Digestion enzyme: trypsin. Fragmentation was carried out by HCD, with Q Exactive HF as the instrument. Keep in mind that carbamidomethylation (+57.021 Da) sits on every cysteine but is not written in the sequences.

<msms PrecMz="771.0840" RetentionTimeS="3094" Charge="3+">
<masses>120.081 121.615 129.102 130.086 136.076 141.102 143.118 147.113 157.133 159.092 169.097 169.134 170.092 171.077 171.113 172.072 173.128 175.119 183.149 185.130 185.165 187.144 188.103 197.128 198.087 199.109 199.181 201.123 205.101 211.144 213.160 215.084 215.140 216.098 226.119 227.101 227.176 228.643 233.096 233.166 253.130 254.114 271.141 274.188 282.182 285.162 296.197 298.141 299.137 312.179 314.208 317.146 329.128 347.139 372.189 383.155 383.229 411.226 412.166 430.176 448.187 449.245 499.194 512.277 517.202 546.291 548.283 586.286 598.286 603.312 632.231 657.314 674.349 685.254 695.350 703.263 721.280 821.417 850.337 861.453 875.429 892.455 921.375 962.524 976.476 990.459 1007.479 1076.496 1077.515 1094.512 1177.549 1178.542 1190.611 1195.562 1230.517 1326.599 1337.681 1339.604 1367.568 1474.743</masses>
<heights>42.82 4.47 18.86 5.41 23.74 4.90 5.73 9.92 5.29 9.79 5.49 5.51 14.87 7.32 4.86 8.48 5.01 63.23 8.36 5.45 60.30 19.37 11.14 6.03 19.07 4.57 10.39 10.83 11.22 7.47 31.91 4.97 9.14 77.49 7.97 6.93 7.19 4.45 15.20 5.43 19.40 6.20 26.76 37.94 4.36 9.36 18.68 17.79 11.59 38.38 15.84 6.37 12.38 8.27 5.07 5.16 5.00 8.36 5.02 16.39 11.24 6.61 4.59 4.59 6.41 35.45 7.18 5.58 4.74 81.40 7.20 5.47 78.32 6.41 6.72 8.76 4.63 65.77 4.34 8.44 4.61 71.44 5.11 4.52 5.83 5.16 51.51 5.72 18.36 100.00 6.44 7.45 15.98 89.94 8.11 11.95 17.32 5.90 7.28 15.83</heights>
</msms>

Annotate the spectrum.
175.119: y_1, 274.188: y_2, 861.453: y_7, 976.476: y_8, 1077.515: y_9, 1190.611: y_10, 1337.681: y_11, 1474.743: y_12, 213.160: b_2, 314.208: b_3, 372.189: y_3-NH3, 821.417: y_14-NH3 2+, 296.197: b_3-H2O, 185.165: a_2, 298.141: int(PEA), 411.226: int(LPEA), 548.283: int(PEAIH), 695.350: int(PEAIHF), 120.081: imm(F)

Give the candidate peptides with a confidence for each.
LVTLPEAIHFLTDMEVLDVR
Estimated probability: 99%

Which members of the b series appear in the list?
b2 and b3.